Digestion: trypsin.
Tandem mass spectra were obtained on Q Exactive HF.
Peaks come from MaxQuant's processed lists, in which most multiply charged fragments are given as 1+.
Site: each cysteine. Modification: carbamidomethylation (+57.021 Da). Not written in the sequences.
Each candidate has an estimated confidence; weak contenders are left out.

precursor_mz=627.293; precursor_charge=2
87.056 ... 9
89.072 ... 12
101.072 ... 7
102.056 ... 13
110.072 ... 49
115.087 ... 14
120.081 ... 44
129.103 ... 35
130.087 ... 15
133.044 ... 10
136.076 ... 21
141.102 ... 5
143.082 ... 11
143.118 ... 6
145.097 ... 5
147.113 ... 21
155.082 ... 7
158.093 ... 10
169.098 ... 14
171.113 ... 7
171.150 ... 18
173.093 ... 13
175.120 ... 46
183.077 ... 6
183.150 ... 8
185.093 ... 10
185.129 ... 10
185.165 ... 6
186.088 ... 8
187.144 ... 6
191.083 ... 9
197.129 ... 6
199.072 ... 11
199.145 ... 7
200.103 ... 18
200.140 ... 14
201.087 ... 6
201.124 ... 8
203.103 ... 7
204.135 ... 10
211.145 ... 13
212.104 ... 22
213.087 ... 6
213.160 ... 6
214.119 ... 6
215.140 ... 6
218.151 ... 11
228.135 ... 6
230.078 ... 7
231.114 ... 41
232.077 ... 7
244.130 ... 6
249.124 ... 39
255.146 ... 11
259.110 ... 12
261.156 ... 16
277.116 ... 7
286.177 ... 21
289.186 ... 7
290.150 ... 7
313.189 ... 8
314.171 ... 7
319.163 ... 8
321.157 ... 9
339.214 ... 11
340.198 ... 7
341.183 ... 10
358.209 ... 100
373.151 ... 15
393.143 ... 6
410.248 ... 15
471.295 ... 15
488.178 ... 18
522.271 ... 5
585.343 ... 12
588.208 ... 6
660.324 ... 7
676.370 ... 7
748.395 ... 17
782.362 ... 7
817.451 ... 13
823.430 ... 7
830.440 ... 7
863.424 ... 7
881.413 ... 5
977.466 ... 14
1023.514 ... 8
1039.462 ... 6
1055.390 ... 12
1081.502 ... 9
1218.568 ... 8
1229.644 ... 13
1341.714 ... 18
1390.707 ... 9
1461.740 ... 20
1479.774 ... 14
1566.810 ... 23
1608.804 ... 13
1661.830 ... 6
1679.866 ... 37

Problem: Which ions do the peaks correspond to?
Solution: 147.11 (y1), 261.16 (y2), 358.21 (y3), 471.30 (y4), 585.34 (y5), 748.40 (y6), 863.42 (y7), 977.47 (y8), 277.12 (b2), 129.10 (y1-H2O), 130.09 (y1-NH3), 244.13 (y2-NH3), 340.20 (y3-H2O), 341.18 (y3-NH3), 259.11 (b2-H2O), 373.15 (b3-H2O), 488.18 (b4-H2O), 102.06 (a1), 249.12 (a2), 393.14 (internal NDY), 87.06 (imm. N), 120.08 (imm. F), 136.08 (imm. Y)

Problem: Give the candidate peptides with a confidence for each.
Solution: EFNDYNLPNK
ID confidence: very high
Next best: none in contention